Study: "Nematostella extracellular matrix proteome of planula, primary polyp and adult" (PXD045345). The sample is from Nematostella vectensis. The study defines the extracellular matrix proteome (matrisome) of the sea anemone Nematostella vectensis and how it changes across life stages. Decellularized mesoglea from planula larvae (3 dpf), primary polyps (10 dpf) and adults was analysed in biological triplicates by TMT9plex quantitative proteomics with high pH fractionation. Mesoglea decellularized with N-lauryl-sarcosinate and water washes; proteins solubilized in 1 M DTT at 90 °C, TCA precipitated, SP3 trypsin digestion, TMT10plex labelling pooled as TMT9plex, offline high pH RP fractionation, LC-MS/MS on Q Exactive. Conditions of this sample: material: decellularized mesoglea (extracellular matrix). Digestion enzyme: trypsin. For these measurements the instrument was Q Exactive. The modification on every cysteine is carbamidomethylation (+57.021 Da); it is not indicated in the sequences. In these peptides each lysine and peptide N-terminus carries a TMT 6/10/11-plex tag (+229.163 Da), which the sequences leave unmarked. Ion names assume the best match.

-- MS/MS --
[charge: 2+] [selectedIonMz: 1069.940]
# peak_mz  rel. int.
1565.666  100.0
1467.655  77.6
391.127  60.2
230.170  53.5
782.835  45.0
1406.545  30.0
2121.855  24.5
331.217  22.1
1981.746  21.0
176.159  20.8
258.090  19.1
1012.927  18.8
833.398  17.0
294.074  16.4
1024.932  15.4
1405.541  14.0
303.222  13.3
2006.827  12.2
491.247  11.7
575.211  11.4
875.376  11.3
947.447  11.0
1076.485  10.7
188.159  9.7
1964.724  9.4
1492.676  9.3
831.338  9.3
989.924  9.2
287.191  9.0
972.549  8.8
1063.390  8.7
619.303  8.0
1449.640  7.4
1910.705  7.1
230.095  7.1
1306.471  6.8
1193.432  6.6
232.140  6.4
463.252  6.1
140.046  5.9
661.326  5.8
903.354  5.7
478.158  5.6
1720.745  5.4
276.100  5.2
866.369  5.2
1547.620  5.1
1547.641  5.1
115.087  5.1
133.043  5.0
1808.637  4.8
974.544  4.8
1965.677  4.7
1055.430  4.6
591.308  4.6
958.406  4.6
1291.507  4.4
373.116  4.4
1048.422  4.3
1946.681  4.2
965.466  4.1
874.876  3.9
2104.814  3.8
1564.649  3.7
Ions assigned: 133.043 imm C(cam); 230.170 whole tag; 294.074 y2; 303.222 a1; 331.217 b1; 373.116 y3-H2O; 391.127 y3; 463.252 a2; 478.158 y4; 491.247 b2; 575.211 y5; 591.308 a3; 619.303 b3; 782.835 b11 2+; 833.398 b5; 866.369 b13-NH3 2+; 874.876 b13 2+; 903.354 y8; 947.447 b6; 1063.390 y9; 1076.485 b7; 1306.471 y11; 1405.541 y12; 1449.640 b10; 1547.641 b11-NH3; 1564.649 b11
Best match: TCQDVNECGRDPSPCD, very strong, 99%
PTMs: only the fixed ones
Molecular formula: C79[13C]4H132N25[15N]O34S3
Monoisotopic mass: 2137.8666 Da
Intensity explained: 41%
Bonds covered: 13 of 15
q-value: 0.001
Species: Nematostella vectensis
Cleavage: one end was not made by the enzyme
Order not fixed by the main ion series: G9-R10, C15-D16